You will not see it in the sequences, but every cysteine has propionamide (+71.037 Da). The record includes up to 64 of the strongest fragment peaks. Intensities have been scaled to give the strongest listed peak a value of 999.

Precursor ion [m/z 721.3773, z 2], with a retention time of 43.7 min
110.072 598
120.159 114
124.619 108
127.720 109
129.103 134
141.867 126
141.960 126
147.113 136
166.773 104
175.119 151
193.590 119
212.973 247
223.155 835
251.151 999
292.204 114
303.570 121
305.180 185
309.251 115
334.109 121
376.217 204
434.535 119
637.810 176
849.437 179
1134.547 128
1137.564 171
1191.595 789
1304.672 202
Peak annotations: y1+ = 147.11, y3+ = 305.18, y4+ = 376.22, y8+ = 849.44, y12+ = 1191.60, y13+ = 1304.67, b2+ = 251.15, b11+ = 1137.56, y1-H2O+ = 129.10, a2+ = 223.16, imm(H) = 110.07
Leading candidate: HLGGEVSCLVAGTK
Conf.: 0.90
Formula: C61H104N18O20S
Calculated monoisotopic mass: 1440.7395 Da
Precursor mass error: +0.4 ppm
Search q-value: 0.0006
Protein match: Electron transfer flavoprotein subunit alpha, mitochondrial (ETFA, Q2KJE4)
Protein positions: 46-59
Organism: Bos taurus

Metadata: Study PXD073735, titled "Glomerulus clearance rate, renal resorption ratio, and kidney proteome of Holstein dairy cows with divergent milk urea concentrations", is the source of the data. Taxonomy: Bos taurus. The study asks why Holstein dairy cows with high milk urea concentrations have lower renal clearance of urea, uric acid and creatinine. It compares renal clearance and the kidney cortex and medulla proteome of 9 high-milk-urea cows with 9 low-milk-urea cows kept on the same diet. Conditions of this sample: strain: German Holstein; material: kidney cortex and medulla; medium: total mixed ration, 15% crude protein. Proteins were digested with trypsin. Run on Q Exactive HF.